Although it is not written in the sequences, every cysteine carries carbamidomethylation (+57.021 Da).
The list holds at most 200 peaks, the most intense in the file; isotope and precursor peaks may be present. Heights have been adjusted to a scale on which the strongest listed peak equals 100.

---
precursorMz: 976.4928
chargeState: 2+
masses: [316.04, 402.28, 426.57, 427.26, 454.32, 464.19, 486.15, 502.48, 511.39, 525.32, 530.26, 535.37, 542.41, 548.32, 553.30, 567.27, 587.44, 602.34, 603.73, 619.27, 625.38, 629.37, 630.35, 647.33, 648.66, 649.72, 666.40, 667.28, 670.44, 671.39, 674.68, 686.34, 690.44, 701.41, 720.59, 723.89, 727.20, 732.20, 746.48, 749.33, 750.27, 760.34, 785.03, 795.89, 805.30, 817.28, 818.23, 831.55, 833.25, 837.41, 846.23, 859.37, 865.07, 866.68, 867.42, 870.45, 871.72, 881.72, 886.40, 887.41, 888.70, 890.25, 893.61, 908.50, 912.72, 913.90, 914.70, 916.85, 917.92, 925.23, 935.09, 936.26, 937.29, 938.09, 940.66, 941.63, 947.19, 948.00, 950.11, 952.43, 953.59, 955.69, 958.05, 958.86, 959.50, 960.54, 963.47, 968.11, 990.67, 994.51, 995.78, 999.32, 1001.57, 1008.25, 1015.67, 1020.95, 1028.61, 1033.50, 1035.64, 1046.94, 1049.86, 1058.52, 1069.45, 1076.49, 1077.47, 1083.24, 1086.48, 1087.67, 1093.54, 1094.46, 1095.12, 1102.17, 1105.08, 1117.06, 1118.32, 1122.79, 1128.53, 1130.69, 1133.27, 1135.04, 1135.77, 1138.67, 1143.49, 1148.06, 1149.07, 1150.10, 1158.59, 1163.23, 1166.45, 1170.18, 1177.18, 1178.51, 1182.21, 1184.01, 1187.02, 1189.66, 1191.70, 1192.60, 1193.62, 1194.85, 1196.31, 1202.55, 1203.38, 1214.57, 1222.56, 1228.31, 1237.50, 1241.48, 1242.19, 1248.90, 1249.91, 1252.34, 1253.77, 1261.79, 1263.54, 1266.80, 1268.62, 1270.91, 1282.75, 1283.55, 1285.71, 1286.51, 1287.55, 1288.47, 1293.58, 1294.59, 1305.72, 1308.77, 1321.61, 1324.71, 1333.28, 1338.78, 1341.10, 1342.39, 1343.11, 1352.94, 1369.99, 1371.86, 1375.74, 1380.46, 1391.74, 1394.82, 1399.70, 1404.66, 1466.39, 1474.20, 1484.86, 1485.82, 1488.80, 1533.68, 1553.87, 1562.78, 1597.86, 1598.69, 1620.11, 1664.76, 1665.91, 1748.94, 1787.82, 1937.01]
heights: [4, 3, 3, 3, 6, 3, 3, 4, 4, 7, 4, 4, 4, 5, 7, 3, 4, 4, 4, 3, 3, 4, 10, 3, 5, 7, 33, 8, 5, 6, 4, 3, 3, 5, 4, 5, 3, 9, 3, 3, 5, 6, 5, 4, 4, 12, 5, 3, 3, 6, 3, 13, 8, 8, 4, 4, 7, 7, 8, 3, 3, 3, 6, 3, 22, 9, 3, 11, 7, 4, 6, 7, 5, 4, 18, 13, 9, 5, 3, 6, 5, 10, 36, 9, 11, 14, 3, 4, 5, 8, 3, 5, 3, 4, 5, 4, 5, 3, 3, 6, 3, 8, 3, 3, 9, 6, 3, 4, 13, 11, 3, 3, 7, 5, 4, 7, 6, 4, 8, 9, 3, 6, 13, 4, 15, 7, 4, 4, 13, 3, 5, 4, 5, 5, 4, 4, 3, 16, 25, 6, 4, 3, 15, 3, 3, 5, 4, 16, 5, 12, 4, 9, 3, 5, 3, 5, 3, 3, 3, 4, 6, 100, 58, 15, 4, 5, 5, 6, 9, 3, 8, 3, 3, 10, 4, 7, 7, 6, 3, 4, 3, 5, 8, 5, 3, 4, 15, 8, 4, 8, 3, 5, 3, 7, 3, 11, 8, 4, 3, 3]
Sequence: ALGLLYEVVEDMAEQSGK (confidence 90%)
Formula: C85H138N20O30S
Calculated mass: 1950.9608 Da
Precursor mass error: +5.2 ppm
Explained intensity: 11%
Protein's organism: Ceratopteris richardii
Observed mass: 1950.971 Da
Labelled peaks: 548.32 is y5, 619.27 is y6, 750.27 is y7, 994.51 is y9, 1093.54 is y10, 1192.60 is y11, 1321.61 is y12, 1484.86 is y13, 1597.86 is y14, 859.37 is b8, 1087.67 is b10, 1404.66 is b13, 1748.94 is b16, 940.66 is b9-H2O, 831.55 is a8, 941.63 is b9-H2O+i, 1485.82 is y13+i

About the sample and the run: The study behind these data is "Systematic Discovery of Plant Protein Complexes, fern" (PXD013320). The sample comes from Ceratopteris richardii. Conditions of this sample: run type: fraction series; material: frond extract; extract: native extract, size exclusion chromatography. The proteins had been digested by trypsin. The instrument used was Orbitrap Fusion. Fragment masses are of low resolution, good to about 0.5 m/z.